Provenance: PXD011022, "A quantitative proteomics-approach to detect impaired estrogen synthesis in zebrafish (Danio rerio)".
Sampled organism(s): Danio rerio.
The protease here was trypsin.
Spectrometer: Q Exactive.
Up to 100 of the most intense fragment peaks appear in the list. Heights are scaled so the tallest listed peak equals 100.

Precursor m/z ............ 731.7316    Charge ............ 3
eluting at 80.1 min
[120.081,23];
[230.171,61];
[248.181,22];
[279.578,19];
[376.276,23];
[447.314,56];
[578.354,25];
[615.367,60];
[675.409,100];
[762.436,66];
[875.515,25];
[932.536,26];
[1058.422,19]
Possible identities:
1) [TMT6plex]-TQVGFIGLGNMGNPMAK[TMT6plex] | 99%
Modifications: a TMT 6/10/11-plex tag on the N-terminus and a TMT 6/10/11-plex tag on K17; Precursor error: -5.6 ppm; Share of listed intensity explained: 88%; Cleavages seen: 8 of 16; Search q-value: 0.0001; Stretches of unproven order: T1-G4, L8-N13
Fragment matches:
F immonium 120.081
whole tag 230.171
y1 376.276
y2 447.314
y3 578.354
b4 615.367
y4 675.409
b5 762.436
b6 875.515
b7 932.536